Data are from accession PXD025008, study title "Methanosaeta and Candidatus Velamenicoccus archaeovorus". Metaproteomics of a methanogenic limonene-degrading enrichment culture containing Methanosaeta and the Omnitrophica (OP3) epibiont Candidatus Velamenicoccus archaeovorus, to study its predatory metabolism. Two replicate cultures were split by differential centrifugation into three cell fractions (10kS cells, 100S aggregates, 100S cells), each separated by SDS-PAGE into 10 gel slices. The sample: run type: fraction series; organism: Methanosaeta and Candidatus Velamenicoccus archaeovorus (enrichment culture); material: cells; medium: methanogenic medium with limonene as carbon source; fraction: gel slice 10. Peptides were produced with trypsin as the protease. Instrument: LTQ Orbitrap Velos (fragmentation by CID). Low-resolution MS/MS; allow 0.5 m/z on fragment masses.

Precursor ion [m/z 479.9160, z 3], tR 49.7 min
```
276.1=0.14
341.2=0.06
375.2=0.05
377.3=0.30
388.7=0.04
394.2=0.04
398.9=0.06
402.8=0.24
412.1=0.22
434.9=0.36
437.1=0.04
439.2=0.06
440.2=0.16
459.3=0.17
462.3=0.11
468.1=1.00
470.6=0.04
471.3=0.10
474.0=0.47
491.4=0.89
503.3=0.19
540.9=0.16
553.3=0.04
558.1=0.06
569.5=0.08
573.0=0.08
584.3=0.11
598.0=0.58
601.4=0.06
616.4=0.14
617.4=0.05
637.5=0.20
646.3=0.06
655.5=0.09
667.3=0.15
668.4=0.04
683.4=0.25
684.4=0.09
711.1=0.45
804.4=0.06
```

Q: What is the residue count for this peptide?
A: Number of residues: 13.

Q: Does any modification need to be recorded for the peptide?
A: No.

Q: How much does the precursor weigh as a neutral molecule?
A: Neutral mass: 1436.726 Da; formula: (m/z − 1.00728) × 3.

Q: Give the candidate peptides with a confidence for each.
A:
#1 QDGGVIDHILNEK (very high, 99%)

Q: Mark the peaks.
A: 276.1 = y2 | 341.2 = b4-17 | 377.3 = y6(2+) | 402.8 = b8-18(2+) | 412.1 = b8(2+) | 434.9 = y7(2+) | 439.2 = b5-18 | 440.2 = b5-17 | 459.3 = b9-18(2+) | 468.1 = b9(2+) | 474.0 = precursor-18(3+) | 491.4 = y8(2+) | 503.3 = y4 | 540.9 = y9(2+) | 553.3 = b6-17 | 569.5 = y10(2+) | 598.0 = y11(2+) | 616.4 = y5 | 617.4 = y5 M+1 | 637.5 = b12-18(2+) | 655.5 = y12(2+) | 667.3 = b7-18 | 668.4 = b7-18 M+1 | 804.4 = b8-18

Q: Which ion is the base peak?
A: That peak, m/z 468.1, is b9(2+): the first 9 residues (QDGGVIDHI), charge 2+.

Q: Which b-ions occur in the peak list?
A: b8 and b9.

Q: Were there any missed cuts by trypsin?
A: The peptide contains none.

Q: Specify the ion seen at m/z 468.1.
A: At m/z 468.1: b9(2+), corresponding to the first 9 residues (QDGGVIDHI), charge 2+.